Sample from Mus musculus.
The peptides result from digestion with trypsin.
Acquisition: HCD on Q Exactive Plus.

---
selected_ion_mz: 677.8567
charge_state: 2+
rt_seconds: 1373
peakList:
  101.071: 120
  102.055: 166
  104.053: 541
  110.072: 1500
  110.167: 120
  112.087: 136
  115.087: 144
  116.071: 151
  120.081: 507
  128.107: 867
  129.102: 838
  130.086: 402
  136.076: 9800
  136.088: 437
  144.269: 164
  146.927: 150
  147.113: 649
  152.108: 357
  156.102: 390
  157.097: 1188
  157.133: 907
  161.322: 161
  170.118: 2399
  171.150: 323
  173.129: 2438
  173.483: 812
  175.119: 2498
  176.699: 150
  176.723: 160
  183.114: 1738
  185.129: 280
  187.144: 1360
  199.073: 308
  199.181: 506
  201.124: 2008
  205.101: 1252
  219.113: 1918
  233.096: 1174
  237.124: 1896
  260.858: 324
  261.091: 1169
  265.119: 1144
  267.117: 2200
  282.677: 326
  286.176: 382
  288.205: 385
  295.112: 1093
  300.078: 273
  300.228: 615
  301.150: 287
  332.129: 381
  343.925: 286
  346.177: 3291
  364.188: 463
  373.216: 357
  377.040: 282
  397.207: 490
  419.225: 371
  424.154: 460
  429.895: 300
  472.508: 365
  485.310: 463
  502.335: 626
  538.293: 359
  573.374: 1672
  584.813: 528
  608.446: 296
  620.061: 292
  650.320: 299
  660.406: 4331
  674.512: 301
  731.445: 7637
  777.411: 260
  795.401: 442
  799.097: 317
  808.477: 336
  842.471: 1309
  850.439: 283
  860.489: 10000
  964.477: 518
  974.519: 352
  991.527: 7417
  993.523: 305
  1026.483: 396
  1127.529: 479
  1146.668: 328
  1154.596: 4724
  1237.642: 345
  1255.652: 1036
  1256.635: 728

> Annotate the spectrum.
y1 = 175.119, y2 = 288.205, y3 = 502.335, y4 = 573.374, y5 = 660.406, y6 = 731.445, y7 = 860.489, y8 = 991.527, y9 = 1154.596, b2 = 201.124, b3 = 364.188, y3-NH3 = 485.310, y7-H2O = 842.471, b2-H2O = 183.114, b3-H2O = 346.177, a2 = 173.129, int(ME-CO) = 233.096, int(TY-CO) = 237.124, int(ME) = 261.091, int(TY) = 265.119, int(YM-CO) = 267.117, int(AK[+86.0368]) = 286.176, int(YM) = 295.112, int(MEA) = 332.129, int(YME) = 424.154, E immonium = 102.055, M immonium = 104.053, R-NH3 immonium = 112.087, Y immonium = 136.076

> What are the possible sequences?
VTYMEASAK[+86.0368]IR - 90%

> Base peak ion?
The ion observed at m/z 860.489 is y7. It represents the last 7 residues (EASAKIR), charge 1+.

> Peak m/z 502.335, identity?
The ion y3 gives the peak at m/z 502.335; it corresponds to the last 3 residues (KIR), charge 1+.

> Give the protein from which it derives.
Ras-related protein R-Ras2 (Rras2, P62071), residues 151 to 161.

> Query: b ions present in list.
b2 and b3.